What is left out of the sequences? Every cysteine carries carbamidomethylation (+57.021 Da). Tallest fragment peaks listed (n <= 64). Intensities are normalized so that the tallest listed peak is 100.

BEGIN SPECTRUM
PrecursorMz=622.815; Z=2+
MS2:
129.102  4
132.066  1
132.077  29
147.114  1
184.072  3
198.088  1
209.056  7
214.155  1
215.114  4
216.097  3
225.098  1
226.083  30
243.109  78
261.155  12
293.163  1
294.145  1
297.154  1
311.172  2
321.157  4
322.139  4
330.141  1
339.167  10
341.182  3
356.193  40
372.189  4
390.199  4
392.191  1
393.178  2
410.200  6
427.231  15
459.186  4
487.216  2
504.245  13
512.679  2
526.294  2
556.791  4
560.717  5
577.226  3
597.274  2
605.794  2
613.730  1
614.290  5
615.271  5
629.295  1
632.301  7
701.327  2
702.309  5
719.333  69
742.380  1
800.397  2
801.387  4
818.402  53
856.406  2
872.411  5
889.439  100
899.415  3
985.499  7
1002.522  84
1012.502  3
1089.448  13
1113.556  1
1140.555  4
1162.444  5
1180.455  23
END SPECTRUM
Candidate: NQLAVSQNENK (confident)
Calculated monoisotopic mass: 1243.6157 Da | Explained intensity: 80% | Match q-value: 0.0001 | Precursor neutral mass: 1243.615 Da
What each peak is: y1 = 147.114 | y2 = 261.155 | y3 = 390.199 | y4 = 504.245 | y5 = 632.301 | y6 = 719.333 | y7 = 818.402 | y8 = 889.439 | y9 = 1002.522 | b2 = 243.109 | b3 = 356.193 | b4 = 427.231 | b5 = 526.294 | y1-H2O = 129.102 | y3-H2O = 372.189 | y4-NH3 = 487.216 | y5-NH3 = 615.271 | y6-H2O = 701.327 | y6-NH3 = 702.309 | y7-H2O = 800.397 | y8-NH3 = 872.411 | y9-NH3 = 985.499 | y10-NH3 = 1113.556 | y10-H2O++ = 556.791 | b2-H2O = 225.098 | b2-NH3 = 226.083 | b3-NH3 = 339.167 | b4-NH3 = 410.200 | a2 = 215.114 | internal-SQ-H2O = 198.088 | internal-SQ = 216.097 | internal-SQN = 330.141 | internal-SQNE = 459.186

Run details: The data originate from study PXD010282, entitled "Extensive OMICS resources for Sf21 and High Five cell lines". Species listed for the study: Spodoptera frugiperda and Trichoplusia ni. Conditions of this sample: strain: High Five; material: cells; extract: tryptic peptides, high pH reversed-phase prefractionated; method: MaxQuant Andromeda peak list, HCD FTMS. Enzymatic digestion was performed using trypsin. Fragments with a clear isotope pattern were recalculated as singly charged ions.